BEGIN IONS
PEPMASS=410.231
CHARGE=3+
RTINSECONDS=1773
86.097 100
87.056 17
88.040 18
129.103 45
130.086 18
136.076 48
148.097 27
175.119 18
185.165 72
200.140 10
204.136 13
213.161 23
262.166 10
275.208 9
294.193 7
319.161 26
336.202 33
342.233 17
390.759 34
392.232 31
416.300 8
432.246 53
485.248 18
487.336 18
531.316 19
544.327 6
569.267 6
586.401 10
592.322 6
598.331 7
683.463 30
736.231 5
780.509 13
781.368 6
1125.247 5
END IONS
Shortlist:
1. NGNYPPVAIKR: confident, 99%
PTMs: none
Matched intensity: 41%
Backbone bonds with an ion: 6 of 10
Protein: cAMP-dependent protein kinase catalytic subunit (PF3D7_0934800, Q7K6A0)
Protein positions: 55-65
Neutral mass: 1227.671 Da
What each peak is: y_1 (175.119); y_3 (416.300); y_4 (487.336); y_5 (586.401); y_6 (683.463); y_6(2+) (342.233); y_7 (780.509); y_7(2+) (390.759); y_3-17(2+) (200.140); a_1 (87.056); imm. L/I (86.097); imm. Y (136.076)

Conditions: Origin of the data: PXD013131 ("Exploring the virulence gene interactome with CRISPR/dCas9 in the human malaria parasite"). Organism: Plasmodium falciparum 3D7. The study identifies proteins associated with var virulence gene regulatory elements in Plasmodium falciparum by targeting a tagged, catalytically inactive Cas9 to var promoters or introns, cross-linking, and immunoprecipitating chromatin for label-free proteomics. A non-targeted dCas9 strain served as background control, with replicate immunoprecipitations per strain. Sample conditions: strain: 3D7. The proteins underwent trypsin digestion. Data were collected with HCD fragmentation on Q Exactive HF-X.